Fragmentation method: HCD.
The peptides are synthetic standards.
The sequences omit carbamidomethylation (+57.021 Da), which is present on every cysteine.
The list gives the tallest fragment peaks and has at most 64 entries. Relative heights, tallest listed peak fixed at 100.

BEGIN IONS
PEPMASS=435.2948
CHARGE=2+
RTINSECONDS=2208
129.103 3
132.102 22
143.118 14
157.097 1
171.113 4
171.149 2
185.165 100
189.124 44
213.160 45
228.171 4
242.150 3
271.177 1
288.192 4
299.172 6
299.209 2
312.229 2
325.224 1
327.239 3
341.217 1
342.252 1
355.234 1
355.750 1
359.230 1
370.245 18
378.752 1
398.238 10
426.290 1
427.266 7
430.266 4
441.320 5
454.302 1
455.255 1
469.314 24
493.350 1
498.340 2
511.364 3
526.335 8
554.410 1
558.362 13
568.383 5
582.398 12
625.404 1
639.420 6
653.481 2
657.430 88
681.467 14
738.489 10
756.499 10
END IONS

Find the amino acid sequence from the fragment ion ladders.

The precursor has m/z 435.2948 and charge 2+, which gives a neutral mass of 868.575 Da.

Starting from water plus a proton (19.018), the y series reads from the C-terminus:
y1 132.102: +113.084 = L/I
y2 189.124: +57.022 = G
y3 288.192: +99.068 = V
y4 359.230: +71.038 = A
y5 430.266: +71.036 = A
y6 558.362: +128.096 = K
y7 657.430: +99.068 = V
y8 756.499: +99.069 = V
Gap between the last y ion and the whole peptide (MH+): 113.08 = L/I

b ladder from the N-terminus, baseline proton = 1.007:
b2 213.160: +212.153 = a mass that would fit L/I + V
b3 312.229: +99.069 = V
b5 511.364: +199.135 = a mass that would fit A + K
b6 582.398: +71.034 = A
b7 681.467: +99.069 = V
b8 738.489: +57.022 = G
Delta mass, final b ion to full peptide (MH+ minus water): 113.08 = L/I

Record: peptide LVVKAAVGL, matched; mass 868.575 Da, calculated. The ladders do not distinguish L from I.

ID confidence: confident
Fragment assignments: 185.165 (a2), 657.430 (y7), 213.160 (b2), 189.124 (y2), 132.102 (y1), 370.245 (int. VKAA), 681.467 (b7), 558.362 (y6), 582.398 (b6), 756.499 (y8), 738.489 (b8), 299.172 (int. AAVG), 171.113 (y2-18), 228.171 (int. VK), 288.192 (y3), 430.266 (y5), 129.103 (int. VG-28), 327.239 (int. VVK), 242.150 (int. AAV), 511.364 (b5), 312.229 (b3), 299.209 (int. VKA), 271.177 (int. KAA), 493.350 (b5-18), 341.217 (y4-18), 378.752 (y8^2), 359.230 (y4), 157.097 (int. VG), 426.290 (precursor-18^2)